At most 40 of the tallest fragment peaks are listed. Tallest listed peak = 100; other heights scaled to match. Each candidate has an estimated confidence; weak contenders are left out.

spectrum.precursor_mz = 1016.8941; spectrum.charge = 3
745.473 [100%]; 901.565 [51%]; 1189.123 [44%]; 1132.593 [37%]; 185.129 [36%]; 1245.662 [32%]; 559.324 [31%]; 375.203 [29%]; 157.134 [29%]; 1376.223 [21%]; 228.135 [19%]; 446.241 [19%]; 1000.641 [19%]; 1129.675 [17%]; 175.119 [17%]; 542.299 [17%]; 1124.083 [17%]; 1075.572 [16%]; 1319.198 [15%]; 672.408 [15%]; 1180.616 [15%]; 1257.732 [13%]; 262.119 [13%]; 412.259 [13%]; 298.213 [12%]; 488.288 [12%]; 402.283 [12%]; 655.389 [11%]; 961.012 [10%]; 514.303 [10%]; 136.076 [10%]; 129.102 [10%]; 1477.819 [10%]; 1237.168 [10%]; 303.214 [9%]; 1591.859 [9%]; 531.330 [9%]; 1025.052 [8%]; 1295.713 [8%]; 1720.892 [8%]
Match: ALINFLLNTQTVENGYQEVGVPFVVKR (99%)
Mods: none
Theoretical neutral mass: 3047.6444 Da
Precursor error: +5.3 ppm
Cleavages seen: 20 of 26
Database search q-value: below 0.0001
Source protein: Serine--tRNA ligase (serS, B2UPP6)
Organism: Akkermansia muciniphila
Stretches of unproven order: A1-L2, T11-V12, G15-Y16, G20-V21, P22-V24
Fragment ions:
136.076	Imm-Y
157.134	a2
175.119	y1
185.129	b2
228.135	IN internal
262.119	NF internal
298.213	b3
303.214	y2
375.203	INF internal
402.283	y3
412.259	b4
488.288	LINF internal
531.330	a5
542.299	b5-NH3
559.324	b5
655.389	b6-NH3
672.408	b6
745.473	y6
901.565	y8
961.012	y17++
1000.641	y9
1025.052	y18++
1075.572	y19++
1124.083	y20-NH3++
1129.675	y10
1132.593	y20++
1180.616	y21-NH3++
1189.123	y21++
1237.168	y22-NH3++
1245.662	y22++
1257.732	y11
1319.198	y23++
1376.223	y24++
1477.819	y13
1591.859	y14
1720.892	y15

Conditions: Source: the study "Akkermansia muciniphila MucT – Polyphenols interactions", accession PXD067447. The sample material stems from Akkermansia muciniphila ATCC BAA-835. The sample: strain: MucT (ATCC BAA-835); material: cells; medium: basal medium; treatment: vehicle control; time: 12 h. Protein digestion was performed with trypsin. Instrument: Orbitrap Exploris 480, HCD.